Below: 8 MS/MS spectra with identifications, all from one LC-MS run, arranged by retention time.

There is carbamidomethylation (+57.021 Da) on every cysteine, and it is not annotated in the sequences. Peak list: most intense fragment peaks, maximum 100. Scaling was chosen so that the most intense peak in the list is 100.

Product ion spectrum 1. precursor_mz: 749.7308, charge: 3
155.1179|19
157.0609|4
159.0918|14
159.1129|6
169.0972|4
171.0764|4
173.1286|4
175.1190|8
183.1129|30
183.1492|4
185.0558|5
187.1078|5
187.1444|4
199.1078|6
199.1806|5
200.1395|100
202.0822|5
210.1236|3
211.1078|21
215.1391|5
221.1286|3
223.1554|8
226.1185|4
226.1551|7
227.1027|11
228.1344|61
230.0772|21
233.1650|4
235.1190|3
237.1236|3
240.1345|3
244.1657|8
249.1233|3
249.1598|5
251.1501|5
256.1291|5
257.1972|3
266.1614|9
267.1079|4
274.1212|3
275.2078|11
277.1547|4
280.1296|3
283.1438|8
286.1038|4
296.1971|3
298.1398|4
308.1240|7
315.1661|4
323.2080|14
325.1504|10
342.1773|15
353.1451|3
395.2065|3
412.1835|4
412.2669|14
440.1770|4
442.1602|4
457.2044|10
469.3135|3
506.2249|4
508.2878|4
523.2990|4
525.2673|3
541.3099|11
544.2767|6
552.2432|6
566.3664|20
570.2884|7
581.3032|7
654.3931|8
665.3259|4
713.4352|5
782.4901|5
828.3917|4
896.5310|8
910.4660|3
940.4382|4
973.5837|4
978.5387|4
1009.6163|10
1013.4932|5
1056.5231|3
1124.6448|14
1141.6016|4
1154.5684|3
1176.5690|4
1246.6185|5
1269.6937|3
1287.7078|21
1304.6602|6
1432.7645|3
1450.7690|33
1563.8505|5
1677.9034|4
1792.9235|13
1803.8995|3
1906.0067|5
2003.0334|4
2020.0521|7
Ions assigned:
ion	m/z
y2	275.2078
y3	412.2669
y4	541.3099
y5	654.3931
y6	782.4901
y7	896.5310
y8	1009.6163
y9	1124.6448
y10	1287.7078
y11	1450.7690
y12	1563.8505
y13	1677.9034
y14	1792.9235
y15	1906.0067
y16	2020.0521
b2	228.1344
b3	342.1773
b5	570.2884
y2-H2O	257.1972
y4-H2O	523.2990
y10-H2O	1269.6937
y11-H2O	1432.7645
y16-NH3	2003.0334
b2-H2O	210.1236
b2-NH3	211.1078
b3-NH3	325.1504
a2	200.1395
int. DN-CO	202.0822
int. DN	230.0772
int. IY-CO	249.1598
int. HK	266.1614
int. EH	267.1079
int. IY	277.1547
int. EHK	395.2065
int. YYD	442.1602
int. NIDN	457.2044
int. LNKI	469.3135
int. DNIY	506.2249
int. KIEH	508.2878
Interpretation: NLNIDNIYYDLNKIEHKK (0.99)

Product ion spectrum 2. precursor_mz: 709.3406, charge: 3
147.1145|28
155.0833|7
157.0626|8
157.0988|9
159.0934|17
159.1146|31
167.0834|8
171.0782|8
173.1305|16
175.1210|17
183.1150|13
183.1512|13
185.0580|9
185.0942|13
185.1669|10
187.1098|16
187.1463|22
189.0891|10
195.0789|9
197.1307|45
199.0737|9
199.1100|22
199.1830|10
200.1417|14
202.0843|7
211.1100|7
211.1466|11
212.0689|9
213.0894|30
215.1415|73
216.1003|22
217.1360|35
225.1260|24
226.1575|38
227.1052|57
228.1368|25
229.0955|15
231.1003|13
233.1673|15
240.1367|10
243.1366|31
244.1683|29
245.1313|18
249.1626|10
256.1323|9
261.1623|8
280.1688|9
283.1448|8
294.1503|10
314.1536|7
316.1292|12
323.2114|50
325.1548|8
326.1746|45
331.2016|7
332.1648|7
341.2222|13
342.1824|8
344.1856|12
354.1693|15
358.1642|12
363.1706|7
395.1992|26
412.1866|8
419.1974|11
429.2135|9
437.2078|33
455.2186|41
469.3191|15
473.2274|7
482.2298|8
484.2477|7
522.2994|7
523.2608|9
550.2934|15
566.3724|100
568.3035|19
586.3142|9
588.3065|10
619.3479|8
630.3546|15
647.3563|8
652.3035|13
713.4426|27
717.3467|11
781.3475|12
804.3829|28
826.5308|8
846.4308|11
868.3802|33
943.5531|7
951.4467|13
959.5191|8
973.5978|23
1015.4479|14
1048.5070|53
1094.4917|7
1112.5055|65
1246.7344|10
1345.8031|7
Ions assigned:
ion	m/z
y1	147.1145
y2	294.1503
y3	395.1992
y4	523.2608
y5	652.3035
y6	781.3475
y7	868.3802
y8	1015.4479
y9	1112.5055
b2	243.1366
b4	473.2274
b5	586.3142
y3-CH4SO	331.2016
y5-CH4SO	588.3065
y6-CH4SO	717.3467
y7-CH4SO	804.3829
y8-CH4SO	951.4467
y9-CH4SO	1048.5070
y9-H2O	1094.4917
b2-H2O	225.1260
b3-H2O	354.1693
b4-H2O	455.2186
b5-H2O	568.3035
a2	215.1415
a3	344.1856
int. SPF-H2O	314.1536
int. NNS	316.1292
int. SPF	332.1648
int. ILN	341.2222
int. LNN	342.1824
int. SPFS	419.1974
int. LNNS	429.2135
Interpretation: ELETILNNSPFSEEQTM[+15.9949]K (0.90)

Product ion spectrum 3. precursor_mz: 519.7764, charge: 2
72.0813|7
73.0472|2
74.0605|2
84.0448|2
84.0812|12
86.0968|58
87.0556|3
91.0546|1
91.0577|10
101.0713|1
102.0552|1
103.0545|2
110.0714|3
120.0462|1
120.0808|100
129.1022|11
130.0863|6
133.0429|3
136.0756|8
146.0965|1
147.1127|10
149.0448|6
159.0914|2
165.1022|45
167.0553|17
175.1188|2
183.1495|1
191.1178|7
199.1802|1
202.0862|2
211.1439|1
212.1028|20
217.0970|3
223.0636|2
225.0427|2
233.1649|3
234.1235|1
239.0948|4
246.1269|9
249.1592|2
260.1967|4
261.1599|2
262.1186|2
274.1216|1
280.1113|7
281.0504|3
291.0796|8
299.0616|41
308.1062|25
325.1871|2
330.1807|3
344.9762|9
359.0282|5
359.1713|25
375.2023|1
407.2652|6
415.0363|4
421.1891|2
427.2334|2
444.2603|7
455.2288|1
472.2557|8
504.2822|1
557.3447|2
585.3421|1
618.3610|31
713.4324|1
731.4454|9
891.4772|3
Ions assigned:
ion	m/z
y1	147.1127
y2	260.1967
y3	407.2652
y4 2+	261.1599
y5	618.3610
y6	731.4454
y7	891.4772
b2	308.1062
b3	421.1891
y1-H2O	129.1022
y1-NH3	130.0863
y4-NH3	504.2822
a2	280.1113
int. IP-CO	183.1495
int. IP	211.1439
int. PN	212.1028
int. NF-CO	234.1235
int. CI-CO	246.1269
int. NF	262.1186
int. CI	274.1216
int. IPN	325.1871
int. PNF	359.1713
int. NFL	375.2023
int. IPNF	472.2557
immonium K-NH3	84.0812
immonium L/I	86.0968
immonium N	87.0556
immonium F	120.0808
immonium C(cam)	133.0429
Interpretation: FCIPNFLK (0.99)

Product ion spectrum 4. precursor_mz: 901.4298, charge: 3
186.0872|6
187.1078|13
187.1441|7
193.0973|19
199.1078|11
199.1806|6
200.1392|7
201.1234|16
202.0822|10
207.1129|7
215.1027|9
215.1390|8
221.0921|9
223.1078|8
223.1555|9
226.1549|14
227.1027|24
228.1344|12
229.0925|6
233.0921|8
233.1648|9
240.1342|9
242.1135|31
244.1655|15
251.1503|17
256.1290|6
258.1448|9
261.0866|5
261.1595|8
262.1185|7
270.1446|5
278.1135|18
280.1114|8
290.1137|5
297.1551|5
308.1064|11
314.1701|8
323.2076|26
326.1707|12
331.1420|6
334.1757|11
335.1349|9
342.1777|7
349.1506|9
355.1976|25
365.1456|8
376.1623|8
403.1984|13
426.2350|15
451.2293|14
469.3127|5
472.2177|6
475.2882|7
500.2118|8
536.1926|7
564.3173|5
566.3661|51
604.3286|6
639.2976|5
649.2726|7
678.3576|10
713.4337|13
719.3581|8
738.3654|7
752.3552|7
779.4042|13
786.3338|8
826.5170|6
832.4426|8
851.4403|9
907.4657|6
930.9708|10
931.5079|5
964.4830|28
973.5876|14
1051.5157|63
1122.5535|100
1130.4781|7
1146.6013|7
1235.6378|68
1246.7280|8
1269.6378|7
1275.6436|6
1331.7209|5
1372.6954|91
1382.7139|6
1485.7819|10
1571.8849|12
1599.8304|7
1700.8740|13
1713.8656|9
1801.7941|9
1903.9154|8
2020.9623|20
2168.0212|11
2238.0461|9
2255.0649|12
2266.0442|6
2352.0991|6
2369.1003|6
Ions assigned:
ion	m/z
y3	451.2293
y4	564.3173
y5	678.3576
y6	779.4042
y7	907.4657
y8	964.4830
y9	1051.5157
y10	1122.5535
y11	1235.6378
y12	1372.6954
y13	1485.7819
y14	1599.8304
y15	1713.8656
y16 2+	930.9708
y17	2020.9623
y18	2168.0212
y19	2255.0649
y20	2369.1003
b3	334.1757
y19-NH3	2238.0461
y20-NH3	2352.0991
int. NSF-H2O	331.1420
int. GYN	335.1349
int. NNI	342.1777
int. NSF	349.1506
int. YNS	365.1456
int. FNN	376.1623
int. CFNN	536.1926
Interpretation: LGYNSFCFNNIHLASGQTNIFER (0.99)

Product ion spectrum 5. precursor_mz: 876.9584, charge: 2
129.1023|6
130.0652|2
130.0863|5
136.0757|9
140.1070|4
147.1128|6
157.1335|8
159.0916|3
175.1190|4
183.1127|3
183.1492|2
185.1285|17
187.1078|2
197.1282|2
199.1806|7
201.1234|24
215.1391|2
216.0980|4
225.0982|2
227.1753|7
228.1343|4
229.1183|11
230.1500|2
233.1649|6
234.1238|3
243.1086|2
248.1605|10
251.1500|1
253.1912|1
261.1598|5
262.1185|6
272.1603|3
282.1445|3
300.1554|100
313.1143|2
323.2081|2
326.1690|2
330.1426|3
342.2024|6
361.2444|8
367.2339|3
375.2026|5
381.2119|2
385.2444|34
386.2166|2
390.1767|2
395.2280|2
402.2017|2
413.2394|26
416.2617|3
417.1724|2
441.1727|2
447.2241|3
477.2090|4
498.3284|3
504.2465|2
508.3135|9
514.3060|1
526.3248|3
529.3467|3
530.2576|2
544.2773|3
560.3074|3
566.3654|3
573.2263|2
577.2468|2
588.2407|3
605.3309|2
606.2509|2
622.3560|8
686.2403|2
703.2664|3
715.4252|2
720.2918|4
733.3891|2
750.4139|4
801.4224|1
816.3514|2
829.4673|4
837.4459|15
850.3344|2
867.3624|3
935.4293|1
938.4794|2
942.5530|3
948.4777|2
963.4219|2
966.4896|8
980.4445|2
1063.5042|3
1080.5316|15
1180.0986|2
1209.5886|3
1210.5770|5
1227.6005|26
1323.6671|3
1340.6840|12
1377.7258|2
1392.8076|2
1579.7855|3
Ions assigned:
ion	m/z
y1	147.1128
y2	248.1605
y3	361.2444
y4	508.3135
y5	622.3560
y6	750.4139
y7	837.4459
y8	966.4896
y9	1080.5316
y10	1227.6005
y11	1340.6840
b2	185.1285
b3	300.1554
b4	413.2394
b5	526.3248
y1-H2O	129.1023
y1-NH3	130.0863
y2-H2O	230.1500
y5-NH3	605.3309
y6-NH3	733.3891
y8-H2O	948.4777
y9-NH3	1063.5042
y10-H2O	1209.5886
y10-NH3	1210.5770
y11-NH3	1323.6671
b3-H2O	282.1445
b4-H2O	395.2280
a2	157.1335
a3	272.1603
a4	385.2444
a5	498.3284
int. LT-H2O	197.1282
int. II-CO	199.1806
int. DI-CO	201.1234
int. LT	215.1391
int. SQ	216.0980
int. II	227.1753
int. DI	229.1183
int. IF-CO	233.1649
int. FN-CO	234.1238
int. QN	243.1086
int. IF	261.1598
int. FN	262.1185
int. SQN	330.1426
int. DII	342.2024
int. IFN	375.2026
int. QNF	390.1767
int. SQNF	477.2090
int. IFNE	504.2465
Interpretation: LADIIFNESQNFLTK (0.99)

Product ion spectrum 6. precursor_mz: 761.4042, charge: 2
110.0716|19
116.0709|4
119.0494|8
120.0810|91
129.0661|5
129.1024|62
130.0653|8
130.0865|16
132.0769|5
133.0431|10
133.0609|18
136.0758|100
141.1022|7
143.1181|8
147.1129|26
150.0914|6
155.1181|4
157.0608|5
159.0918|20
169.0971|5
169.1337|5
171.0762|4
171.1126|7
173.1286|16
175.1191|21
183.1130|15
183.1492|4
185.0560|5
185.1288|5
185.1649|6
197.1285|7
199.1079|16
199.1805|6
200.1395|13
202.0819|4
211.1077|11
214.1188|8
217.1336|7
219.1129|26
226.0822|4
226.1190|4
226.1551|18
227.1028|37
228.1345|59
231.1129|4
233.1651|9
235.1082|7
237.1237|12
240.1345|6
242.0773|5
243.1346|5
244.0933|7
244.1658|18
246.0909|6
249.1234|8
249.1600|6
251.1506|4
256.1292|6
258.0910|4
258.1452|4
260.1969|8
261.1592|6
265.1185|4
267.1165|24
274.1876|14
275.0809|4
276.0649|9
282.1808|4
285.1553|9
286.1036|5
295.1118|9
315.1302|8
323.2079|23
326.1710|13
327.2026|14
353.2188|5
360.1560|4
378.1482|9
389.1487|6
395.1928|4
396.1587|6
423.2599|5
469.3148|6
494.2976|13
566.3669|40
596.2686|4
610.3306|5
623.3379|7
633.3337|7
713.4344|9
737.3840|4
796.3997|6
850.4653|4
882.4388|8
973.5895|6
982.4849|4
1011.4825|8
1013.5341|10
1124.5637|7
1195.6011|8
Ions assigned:
ion	m/z
y1	147.1129
y2	260.1969
y4	494.2976
y5	623.3379
y7	882.4388
y8	1011.4825
y9	1124.5637
y10	1195.6011
b2	228.1345
b3	327.2026
y1-H2O	129.1024
y1-NH3	130.0865
b2-NH3	211.1077
a2	200.1395
int. NVA	285.1553
int. ECV	389.1487
immonium F	120.0810
immonium C(cam)	133.0431
Interpretation: INVALECVESFLK (0.99)

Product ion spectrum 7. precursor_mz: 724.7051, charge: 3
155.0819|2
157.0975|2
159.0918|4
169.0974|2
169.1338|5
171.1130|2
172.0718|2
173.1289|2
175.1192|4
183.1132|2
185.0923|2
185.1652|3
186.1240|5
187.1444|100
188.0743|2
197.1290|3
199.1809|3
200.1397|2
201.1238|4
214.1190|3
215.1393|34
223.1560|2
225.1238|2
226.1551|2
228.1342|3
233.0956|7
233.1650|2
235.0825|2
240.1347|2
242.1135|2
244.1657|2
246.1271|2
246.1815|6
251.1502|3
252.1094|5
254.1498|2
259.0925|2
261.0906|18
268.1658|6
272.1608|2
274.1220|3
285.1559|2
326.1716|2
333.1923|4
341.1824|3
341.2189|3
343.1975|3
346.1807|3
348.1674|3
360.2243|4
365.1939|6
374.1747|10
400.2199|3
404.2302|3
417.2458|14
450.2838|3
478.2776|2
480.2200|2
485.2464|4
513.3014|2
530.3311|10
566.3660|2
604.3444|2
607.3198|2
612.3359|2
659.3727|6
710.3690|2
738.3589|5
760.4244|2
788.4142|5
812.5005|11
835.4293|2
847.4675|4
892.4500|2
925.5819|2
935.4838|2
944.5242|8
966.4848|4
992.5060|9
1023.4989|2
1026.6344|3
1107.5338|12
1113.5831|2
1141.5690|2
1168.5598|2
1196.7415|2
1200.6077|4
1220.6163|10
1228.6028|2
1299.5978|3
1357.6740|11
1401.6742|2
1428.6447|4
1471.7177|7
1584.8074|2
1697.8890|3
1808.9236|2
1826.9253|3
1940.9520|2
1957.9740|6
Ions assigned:
ion	m/z
y2	246.1815
y3	360.2243
y4	417.2458
y5	530.3311
y6	659.3727
y7	788.4142
y8	935.4838
y9	992.5060
y10	1107.5338
y11	1220.6163
y12	1357.6740
y13	1471.7177
y14	1584.8074
y15	1697.8890
y16	1826.9253
y17	1957.9740
b2	215.1393
b3	346.1807
y3-NH3	343.1975
y4-NH3	400.2199
y5-NH3	513.3014
y16-H2O	1808.9236
y17-NH3	1940.9520
b2-H2O	197.1290
a2	187.1444
int. LG	171.1130
int. GN	172.0718
int. NV-CO	186.1240
int. LN-CO	200.1397
int. NV	214.1190
int. HL-CO	223.1560
int. LN	228.1342
int. ME-CO	233.0956
int. HL	251.1502
int. NH	252.1094
int. EE	259.0925
int. ME	261.0906
int. LGN	285.1559
int. LLN	341.2189
int. LNH	365.1939
int. LME	374.1747
int. LLNH	478.2776
int. NHLD	480.2200
Interpretation: TLMELLNHLDGFEELGNVK (0.99)

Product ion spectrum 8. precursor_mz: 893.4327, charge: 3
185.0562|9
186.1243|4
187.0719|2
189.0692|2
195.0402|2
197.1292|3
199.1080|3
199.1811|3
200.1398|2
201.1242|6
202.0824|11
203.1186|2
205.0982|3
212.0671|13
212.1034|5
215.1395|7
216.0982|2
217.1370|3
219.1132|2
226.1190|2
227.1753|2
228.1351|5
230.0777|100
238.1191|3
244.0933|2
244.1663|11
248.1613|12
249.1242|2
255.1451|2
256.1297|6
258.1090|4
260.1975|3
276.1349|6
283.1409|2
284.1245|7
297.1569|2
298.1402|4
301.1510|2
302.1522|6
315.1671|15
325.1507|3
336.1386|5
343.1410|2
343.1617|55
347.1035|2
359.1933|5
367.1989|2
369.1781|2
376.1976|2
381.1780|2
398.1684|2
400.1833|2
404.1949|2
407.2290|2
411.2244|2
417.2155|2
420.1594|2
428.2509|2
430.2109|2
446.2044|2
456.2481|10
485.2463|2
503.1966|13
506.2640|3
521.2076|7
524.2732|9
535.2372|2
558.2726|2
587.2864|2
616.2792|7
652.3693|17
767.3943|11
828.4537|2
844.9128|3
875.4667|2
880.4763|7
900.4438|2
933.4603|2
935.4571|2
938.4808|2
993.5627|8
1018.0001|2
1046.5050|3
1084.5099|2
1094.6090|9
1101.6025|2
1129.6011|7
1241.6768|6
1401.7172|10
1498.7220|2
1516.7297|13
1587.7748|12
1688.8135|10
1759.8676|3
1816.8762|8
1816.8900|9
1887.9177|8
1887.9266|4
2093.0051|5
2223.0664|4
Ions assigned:
ion	m/z
y2	248.1613
y4	524.2732
y5	652.3693
y6	767.3943
y7	880.4763
y8	993.5627
y9	1094.6090
y10	1241.6768
y11	1401.7172
y12	1516.7297
y13	1587.7748
y14	1688.8135
y14 2+	844.9128
y15	1759.8676
y16	1816.8762
y17	1887.9177
y18 2+	1018.0001
y19 2+	1046.5050
y20	2223.0664
b2	230.0777
b3	343.1617
b4	456.2481
b5	587.2864
y3-H2O	359.1933
y4-H2O	506.2640
y12-H2O	1498.7220
y16-NH3 2+	900.4438
y17-H2O 2+	935.4571
b2-H2O	212.0671
b3-H2O	325.1507
a2	202.0824
a3	315.1671
a4	428.2509
int. AD	187.0719
int. MG	189.0692
int. TL-H2O	197.1292
int. IL-CO	199.1811
int. NI-CO	200.1398
int. GF	205.0982
int. TL	215.1395
int. FA	219.1132
int. IL	227.1753
int. NI	228.1351
int. FT	249.1242
int. GFA	276.1349
int. AGAT	301.1510
int. LMG	302.1522
int. MGF	336.1386
int. ADC	347.1035
Interpretation: DNILMGFAGATADCFTLLDKFETK (0.99)

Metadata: This sample is of Plasmodium falciparum 3D7 origin. Recorded for this sample: strain: 3D7; genotype: PfMed31 HA-tagged; treatment: bait: PfMed31-HA. Protease: trypsin. These spectra were measured on Q Exactive.